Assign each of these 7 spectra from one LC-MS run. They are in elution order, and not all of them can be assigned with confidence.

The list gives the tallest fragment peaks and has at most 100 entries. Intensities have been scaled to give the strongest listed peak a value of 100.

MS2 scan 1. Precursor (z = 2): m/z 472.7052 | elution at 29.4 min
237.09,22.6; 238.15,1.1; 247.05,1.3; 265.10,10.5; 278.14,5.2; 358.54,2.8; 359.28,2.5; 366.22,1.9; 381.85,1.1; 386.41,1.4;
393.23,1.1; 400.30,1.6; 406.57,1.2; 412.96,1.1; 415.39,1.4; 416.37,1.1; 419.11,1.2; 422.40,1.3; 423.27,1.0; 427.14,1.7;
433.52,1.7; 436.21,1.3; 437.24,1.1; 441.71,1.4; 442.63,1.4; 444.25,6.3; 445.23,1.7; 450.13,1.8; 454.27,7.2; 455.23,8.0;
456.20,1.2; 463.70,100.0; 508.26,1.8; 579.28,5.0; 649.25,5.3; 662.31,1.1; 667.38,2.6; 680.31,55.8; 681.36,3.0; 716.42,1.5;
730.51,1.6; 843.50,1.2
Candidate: TYTAN(+0.98)DMK, 99%
Share of listed intensity explained: 76%
Precursor neutral mass: 943.396 Da
Order not shown by the fragments: T1-Y2, A4-D6, M7-K8
Peak identities: 278.14 [y2], 579.28 [y5], 680.31 [y6], 265.10 [b2], 667.38 [b6], 649.25 [b6-H2O], 237.09 [a2], 463.70 [prec-H2O^2], 681.36 [y6+i]

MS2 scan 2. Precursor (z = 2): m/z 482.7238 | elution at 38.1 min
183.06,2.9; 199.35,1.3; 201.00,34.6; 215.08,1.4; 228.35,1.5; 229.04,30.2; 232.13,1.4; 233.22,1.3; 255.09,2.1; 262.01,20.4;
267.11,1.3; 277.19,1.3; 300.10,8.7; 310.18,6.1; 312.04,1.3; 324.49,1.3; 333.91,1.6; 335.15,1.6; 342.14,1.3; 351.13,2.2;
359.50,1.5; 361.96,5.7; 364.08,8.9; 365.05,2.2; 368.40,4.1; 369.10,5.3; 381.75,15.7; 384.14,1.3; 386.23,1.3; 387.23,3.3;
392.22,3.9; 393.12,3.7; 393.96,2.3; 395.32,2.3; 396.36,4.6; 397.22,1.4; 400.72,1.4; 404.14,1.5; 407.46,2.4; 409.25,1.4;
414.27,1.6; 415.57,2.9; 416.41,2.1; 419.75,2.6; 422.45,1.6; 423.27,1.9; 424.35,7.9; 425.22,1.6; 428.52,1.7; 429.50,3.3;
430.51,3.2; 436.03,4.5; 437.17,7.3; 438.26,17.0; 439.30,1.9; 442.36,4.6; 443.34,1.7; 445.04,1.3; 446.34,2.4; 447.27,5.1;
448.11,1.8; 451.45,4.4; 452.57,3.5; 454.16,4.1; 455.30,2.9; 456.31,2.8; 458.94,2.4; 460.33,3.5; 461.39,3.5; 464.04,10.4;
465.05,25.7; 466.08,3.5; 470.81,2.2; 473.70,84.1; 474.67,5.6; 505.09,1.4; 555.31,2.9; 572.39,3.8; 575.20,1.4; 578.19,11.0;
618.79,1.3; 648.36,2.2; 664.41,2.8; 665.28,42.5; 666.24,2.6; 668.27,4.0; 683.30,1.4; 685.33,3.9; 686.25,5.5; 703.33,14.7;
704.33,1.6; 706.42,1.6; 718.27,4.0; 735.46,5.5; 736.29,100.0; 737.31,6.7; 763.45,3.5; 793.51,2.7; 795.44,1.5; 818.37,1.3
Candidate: DLASNAMN(+0.98)K, 99%
Share of listed intensity explained: 59%
Precursor neutral mass: 963.433 Da
Order not shown by the fragments: D1-L2, N8-K9
Peak identities: 262.01 [y2], 393.12 [y3], 464.04 [y4], 578.19 [y5], 665.28 [y6], 736.29 [y7], 229.04 [b2], 300.10 [b3], 387.23 [b4], 703.33 [b7], 718.27 [y7-H2O], 369.10 [b4-H2O], 685.33 [b7-H2O], 686.25 [b7-NH3], 201.00 [a2], 473.70 [prec-H2O^2], 666.24 [y6+i], 704.33 [b7+i], 737.31 [y7+i]

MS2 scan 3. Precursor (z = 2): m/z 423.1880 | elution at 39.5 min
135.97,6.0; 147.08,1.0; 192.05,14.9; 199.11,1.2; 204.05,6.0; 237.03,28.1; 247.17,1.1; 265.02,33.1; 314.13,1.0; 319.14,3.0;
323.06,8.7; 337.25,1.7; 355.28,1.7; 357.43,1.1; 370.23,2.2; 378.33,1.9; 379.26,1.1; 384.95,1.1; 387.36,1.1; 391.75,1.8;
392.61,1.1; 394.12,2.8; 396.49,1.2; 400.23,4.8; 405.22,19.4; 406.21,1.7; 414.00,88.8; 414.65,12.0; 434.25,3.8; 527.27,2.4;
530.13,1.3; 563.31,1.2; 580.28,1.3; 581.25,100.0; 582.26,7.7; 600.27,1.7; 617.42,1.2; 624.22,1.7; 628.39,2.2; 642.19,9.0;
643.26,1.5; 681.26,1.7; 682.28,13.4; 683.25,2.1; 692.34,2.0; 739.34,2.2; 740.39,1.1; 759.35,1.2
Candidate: YTFDDGK, 99%
Share of listed intensity explained: 74%
Precursor neutral mass: 844.361 Da
Termini: one end was not made by the enzyme
Order not shown by the fragments: G6-K7
Peak identities: 204.05 [y2], 319.14 [y3], 434.25 [y4], 581.25 [y5], 682.28 [y6], 265.02 [b2], 527.27 [b4], 642.19 [b5], 394.12 [b3-H2O], 237.03 [a2], 414.00 [prec-H2O^2], 582.26 [y5+i], 643.26 [b5+i], 683.25 [y6+i]

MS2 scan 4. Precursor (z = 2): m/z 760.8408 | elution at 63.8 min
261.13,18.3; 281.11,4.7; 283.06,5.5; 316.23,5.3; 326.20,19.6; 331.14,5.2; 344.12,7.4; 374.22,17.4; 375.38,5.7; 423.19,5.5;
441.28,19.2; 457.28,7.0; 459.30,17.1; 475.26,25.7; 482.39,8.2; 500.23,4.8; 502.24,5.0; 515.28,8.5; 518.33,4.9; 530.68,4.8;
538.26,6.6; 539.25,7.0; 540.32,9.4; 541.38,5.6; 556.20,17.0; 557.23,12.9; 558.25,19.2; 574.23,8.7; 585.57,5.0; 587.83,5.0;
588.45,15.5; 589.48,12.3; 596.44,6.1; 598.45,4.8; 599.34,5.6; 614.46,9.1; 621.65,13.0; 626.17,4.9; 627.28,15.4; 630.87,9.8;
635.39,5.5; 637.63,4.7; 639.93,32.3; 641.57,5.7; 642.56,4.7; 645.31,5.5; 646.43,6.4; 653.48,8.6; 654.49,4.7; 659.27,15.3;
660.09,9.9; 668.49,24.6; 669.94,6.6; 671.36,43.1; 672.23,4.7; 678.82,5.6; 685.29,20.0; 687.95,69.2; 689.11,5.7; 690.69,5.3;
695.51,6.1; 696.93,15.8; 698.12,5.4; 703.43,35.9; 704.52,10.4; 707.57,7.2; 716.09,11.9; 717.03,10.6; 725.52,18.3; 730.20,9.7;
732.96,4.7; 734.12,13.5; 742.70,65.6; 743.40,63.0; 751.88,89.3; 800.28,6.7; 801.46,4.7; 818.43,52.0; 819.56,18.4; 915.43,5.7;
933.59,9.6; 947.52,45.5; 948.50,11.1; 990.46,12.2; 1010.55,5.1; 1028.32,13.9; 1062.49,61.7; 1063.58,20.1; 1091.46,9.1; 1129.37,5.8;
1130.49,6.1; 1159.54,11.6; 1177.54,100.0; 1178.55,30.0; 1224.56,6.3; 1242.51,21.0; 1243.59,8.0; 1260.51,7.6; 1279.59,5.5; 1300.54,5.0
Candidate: AGGGTN(+0.98)N(+0.98)EDDLTLGGK, 99%
Share of listed intensity explained: 55%
Precursor neutral mass: 1519.667 Da
Order not shown by the fragments: G14-K16
Peak identities: 261.13 [y3], 374.22 [y4], 475.26 [y5], 588.45 [y6], 703.43 [y7], 818.43 [y8], 947.52 [y9], 1062.49 [y10], 1177.54 [y11], 639.93 [y12^2], 668.49 [y13^2], 696.93 [y14^2], 725.52 [y15^2], 344.12 [b5], 459.30 [b6], 574.23 [b7], 1260.51 [b13], 457.28 [y5-H2O], 1159.54 [y11-H2O], 326.20 [b5-H2O], 441.28 [b6-H2O], 556.20 [b7-H2O], 685.29 [b8-H2O], 800.28 [b9-H2O], 1028.32 [b11-H2O], 1129.37 [b12-H2O], 1130.49 [b12-NH3], 1242.51 [b13-H2O], 1300.54 [b14-NH3], 316.23 [a5], 751.88 [prec-H2O^2], 375.38 [y4+i], 704.52 [y7+i], 819.56 [y8+i], 948.50 [y9+i], 1063.58 [y10+i], 1178.55 [y11+i]

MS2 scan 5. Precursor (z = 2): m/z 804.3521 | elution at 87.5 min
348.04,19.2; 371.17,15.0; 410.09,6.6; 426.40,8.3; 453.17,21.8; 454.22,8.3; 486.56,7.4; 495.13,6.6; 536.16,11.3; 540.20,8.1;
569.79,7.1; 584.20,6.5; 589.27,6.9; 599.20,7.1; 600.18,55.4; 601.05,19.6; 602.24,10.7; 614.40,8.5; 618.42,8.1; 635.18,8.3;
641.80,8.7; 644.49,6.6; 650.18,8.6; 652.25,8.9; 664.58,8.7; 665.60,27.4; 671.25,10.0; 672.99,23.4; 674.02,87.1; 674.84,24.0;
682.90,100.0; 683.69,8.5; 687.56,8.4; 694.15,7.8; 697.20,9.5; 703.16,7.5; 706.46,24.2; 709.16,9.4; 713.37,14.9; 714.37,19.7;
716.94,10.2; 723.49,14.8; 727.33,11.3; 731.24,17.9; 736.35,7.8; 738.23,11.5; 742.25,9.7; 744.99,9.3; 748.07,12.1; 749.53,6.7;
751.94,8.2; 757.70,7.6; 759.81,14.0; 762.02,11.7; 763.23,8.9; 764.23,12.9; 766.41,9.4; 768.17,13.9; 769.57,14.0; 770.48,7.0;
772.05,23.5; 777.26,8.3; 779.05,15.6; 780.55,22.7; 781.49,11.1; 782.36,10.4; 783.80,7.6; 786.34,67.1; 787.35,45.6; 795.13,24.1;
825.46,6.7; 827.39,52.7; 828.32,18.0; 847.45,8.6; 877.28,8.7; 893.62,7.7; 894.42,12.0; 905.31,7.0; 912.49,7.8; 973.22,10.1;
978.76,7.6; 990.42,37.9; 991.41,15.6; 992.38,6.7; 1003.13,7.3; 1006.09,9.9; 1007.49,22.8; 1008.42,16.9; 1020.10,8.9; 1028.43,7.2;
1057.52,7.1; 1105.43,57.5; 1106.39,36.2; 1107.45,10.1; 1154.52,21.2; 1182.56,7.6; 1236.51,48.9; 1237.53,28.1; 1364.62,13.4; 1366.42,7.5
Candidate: IEQMDYNIM(+15.99)YDR at M+1, 99%
Share of listed intensity explained: 45%
Precursor neutral mass: 1606.690 Da (M+1 peak)
Order not shown by the fragments: I1-E2, Y10-R12
Peak identities: 453.17 [y3], 600.18 [y4], 713.37 [y5], 827.39 [y6], 990.42 [y7], 1105.43 [y8], 1236.51 [y9], 1364.62 [y10], 682.90 [y10^2], 371.17 [b3], 894.42 [b7], 1007.49 [b8], 1154.52 [b9], 674.02 [y10-H2O^2], 599.20 [b5-H2O], 589.27 [a5], 795.13 [prec-H2O^2], 454.22 [y3+i], 601.05 [y4+i], 828.32 [y6+i], 991.41 [y7+i], 1008.42 [b8+i], 1106.39 [y8+i], 1237.53 [y9+i]

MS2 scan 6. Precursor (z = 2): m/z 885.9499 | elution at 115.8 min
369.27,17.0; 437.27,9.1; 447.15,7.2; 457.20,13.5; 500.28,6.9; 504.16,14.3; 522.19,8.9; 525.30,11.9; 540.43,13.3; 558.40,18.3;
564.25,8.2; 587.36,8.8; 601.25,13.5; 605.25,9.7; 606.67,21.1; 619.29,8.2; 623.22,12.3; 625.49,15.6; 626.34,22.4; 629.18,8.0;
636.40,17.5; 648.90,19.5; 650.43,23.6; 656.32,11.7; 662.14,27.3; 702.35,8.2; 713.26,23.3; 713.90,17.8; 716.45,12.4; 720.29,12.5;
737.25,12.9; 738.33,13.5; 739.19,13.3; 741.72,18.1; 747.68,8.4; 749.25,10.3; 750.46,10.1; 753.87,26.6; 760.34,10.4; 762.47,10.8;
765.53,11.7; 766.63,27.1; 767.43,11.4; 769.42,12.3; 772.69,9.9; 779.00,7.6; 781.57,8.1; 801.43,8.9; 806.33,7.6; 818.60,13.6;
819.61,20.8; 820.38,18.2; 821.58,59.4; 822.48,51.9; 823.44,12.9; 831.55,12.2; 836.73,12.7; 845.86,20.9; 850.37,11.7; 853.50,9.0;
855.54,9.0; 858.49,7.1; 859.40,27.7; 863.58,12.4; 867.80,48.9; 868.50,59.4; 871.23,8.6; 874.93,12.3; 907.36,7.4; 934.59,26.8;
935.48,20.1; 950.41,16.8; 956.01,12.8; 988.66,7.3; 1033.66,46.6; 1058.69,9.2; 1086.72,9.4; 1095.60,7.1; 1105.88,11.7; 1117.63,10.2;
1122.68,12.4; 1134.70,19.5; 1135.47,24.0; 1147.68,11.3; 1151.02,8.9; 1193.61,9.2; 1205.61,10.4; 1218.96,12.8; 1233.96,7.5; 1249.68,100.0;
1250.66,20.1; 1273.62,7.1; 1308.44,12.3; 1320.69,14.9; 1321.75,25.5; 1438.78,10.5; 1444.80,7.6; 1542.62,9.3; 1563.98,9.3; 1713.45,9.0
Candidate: YGTEAN(+0.98)TVIGNAGYVLK, 55% / YGTEANTVIGN(+0.98)AGYVLK, 35%
Precursor neutral mass: 1769.885 Da
Peak identities under the best match: 650.43 [y6], 821.58 [y8], 934.59 [y9], 1033.66 [y10], 1134.70 [y11], 1249.68 [y12], 625.49 [y12^2], 1320.69 [y13], 522.19 [b5], 738.33 [b7], 950.41 [b9], 1117.63 [y11-NH3], 619.29 [b6-H2O], 720.29 [b7-H2O], 935.48 [y9+i], 1250.66 [y12+i]

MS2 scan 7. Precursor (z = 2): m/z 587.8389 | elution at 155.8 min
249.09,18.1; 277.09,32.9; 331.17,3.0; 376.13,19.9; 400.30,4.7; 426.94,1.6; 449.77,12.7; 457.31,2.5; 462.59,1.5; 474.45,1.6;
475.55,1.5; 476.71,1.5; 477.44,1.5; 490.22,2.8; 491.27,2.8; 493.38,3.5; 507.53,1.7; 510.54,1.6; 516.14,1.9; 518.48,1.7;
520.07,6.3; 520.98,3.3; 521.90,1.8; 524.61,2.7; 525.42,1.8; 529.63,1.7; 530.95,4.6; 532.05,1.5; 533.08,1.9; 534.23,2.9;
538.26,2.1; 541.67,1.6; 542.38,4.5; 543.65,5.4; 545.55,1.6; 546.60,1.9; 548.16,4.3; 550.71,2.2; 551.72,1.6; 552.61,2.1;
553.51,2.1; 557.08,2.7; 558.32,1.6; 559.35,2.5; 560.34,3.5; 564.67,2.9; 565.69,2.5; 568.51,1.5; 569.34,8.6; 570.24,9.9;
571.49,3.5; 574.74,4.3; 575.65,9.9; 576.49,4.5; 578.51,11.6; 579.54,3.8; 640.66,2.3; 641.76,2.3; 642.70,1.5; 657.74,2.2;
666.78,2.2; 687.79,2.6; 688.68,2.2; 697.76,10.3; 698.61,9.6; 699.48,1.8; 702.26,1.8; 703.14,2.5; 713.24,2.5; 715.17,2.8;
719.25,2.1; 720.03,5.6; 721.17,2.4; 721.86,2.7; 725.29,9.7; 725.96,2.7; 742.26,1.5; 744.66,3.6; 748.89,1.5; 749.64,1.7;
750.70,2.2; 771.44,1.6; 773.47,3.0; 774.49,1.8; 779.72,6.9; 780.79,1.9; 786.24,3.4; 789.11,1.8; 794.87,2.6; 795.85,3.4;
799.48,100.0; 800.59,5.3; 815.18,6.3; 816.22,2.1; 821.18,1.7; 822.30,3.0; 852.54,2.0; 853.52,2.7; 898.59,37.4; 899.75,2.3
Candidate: YIVPLAEELK, 95%
Share of listed intensity explained: 44%
Precursor neutral mass: 1173.663 Da
Order not shown by the fragments: Y1-I2, P4-K10
Peak identities: 799.48 [y7], 898.59 [y8], 449.77 [y8^2], 277.09 [b2], 376.13 [b3], 249.09 [a2], 800.59 [y7+i], 899.75 [y8+i]

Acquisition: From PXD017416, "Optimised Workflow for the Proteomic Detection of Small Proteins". Experimental condition: organism: Bacillus subtilis; strain: 168 trp+; material: cells; extract: Arg-C digest; method: LTQ Orbitrap Elite, CID. Fragmented using CID. Fragment tolerance: 0.5 m/z.